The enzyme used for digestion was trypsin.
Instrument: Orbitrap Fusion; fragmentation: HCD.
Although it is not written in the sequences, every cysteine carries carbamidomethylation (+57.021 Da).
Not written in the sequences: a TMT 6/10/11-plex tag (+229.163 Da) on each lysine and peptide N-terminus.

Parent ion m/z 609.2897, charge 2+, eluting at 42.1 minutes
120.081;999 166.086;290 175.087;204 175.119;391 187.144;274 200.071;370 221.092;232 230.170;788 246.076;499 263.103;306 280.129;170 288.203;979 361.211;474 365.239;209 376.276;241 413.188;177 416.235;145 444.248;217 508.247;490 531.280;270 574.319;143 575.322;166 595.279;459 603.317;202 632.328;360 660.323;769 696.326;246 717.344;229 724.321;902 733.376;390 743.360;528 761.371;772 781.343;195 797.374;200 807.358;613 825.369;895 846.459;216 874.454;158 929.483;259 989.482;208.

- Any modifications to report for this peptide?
  The answer is yes: oxidation on M2.

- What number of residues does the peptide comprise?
  8 residues long.

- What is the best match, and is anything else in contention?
    MM(ox)SETLNF (fairly high)

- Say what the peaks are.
  166.086 y(1), 280.129 y(2), 361.211 b(1), 508.247 b(2), 595.279 b(3), 724.321 b(4), 825.369 b(5), 263.103 y(2)-NH3, 444.248 b(2)-CH4SO, 531.280 b(3)-CH4SO, 660.323 b(4)-CH4SO, 761.371 b(5)-CH4SO, 807.358 b(5)-H2O, 874.454 b(6)-CH4SO, 696.326 a(4), 797.374 a(5), 120.081 imm(F), 230.170 cleaved tag

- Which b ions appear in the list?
  b1, b2, b3, b4 and b5.

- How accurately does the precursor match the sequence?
  The error is -1.8 ppm, given a calculated m/z of 609.2908.

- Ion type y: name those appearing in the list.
  y1 and y2.

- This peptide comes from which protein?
  Carboxypeptidase E (Cpe, P15087), residues 469 to 476.